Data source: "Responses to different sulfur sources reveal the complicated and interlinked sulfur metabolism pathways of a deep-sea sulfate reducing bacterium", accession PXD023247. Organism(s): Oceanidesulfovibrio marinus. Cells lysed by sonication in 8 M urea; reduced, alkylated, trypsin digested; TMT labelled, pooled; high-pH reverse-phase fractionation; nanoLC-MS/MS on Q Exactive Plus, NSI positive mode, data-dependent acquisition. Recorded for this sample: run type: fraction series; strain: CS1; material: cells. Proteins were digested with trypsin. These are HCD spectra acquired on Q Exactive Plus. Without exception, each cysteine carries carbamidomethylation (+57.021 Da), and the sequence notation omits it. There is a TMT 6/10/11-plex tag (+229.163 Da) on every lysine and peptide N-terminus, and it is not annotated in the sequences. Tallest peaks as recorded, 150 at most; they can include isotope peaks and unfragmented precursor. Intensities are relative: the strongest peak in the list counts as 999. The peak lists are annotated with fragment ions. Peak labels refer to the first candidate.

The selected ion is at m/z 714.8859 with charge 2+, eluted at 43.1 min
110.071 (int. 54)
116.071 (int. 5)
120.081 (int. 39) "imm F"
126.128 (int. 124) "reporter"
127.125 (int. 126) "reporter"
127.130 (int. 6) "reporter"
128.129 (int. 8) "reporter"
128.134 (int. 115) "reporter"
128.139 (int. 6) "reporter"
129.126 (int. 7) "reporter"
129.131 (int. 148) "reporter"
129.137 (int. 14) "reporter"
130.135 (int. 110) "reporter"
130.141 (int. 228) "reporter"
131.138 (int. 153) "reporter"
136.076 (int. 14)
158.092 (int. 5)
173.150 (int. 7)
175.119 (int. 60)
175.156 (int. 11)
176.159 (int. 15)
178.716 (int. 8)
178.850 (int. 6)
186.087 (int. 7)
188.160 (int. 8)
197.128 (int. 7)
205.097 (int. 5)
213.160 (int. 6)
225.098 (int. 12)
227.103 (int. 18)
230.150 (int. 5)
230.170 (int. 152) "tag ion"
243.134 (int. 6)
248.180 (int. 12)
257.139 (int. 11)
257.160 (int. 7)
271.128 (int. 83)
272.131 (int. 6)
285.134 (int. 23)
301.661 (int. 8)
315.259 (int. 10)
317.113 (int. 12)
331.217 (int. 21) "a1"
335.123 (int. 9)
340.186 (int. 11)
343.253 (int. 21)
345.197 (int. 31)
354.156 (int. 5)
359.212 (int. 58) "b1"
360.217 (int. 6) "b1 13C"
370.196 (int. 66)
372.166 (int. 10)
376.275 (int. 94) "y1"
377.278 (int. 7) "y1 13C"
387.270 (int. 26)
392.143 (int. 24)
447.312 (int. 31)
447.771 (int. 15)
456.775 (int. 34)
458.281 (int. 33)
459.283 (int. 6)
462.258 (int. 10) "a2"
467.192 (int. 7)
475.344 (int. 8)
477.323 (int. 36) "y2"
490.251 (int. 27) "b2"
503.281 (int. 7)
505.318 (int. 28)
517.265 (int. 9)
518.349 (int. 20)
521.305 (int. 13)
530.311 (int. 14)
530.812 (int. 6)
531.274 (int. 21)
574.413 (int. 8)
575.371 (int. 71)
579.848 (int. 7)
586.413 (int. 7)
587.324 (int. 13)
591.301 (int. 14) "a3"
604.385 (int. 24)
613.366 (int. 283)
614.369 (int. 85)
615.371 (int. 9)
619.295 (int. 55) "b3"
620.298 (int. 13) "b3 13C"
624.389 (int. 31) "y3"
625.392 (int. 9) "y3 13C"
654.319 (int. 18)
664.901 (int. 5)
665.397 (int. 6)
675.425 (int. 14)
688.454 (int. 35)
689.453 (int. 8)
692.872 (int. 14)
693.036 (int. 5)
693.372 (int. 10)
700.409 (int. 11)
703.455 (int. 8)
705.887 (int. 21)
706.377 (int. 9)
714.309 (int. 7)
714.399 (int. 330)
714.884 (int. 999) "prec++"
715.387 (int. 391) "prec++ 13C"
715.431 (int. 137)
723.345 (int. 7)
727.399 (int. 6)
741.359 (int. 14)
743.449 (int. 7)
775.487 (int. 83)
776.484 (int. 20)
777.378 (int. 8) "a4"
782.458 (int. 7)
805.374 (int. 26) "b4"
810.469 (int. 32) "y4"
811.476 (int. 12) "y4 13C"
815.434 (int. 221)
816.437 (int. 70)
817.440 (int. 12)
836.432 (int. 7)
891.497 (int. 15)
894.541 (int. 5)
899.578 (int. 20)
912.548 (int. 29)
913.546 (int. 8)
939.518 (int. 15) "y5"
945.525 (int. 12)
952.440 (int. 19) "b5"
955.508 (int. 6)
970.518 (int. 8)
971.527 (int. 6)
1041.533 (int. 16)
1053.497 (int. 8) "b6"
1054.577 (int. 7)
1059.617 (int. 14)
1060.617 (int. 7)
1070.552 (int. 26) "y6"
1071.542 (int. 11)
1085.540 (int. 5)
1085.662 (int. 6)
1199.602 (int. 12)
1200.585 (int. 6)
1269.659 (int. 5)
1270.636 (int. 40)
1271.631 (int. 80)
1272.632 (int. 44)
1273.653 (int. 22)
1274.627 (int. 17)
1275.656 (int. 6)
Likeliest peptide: EMEWFTK
Confidence: high
Close rivals: none in contention
Modified residues: only the fixed ones | Monoisotopic mass: 1427.7525 Da | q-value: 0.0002 | Measured neutral mass: 1427.757 Da | Stretches of unproven order: none
Probable second peptide in the scan: LDELDPELVR, charge 2, m/z 714.40; its peaks: y1 175.12, y3 387.27, b2 458.28, b3 587.32, y5 613.37, b4 700.41, b5 815.43, y8 970.52, b7 1041.53, y9 1085.54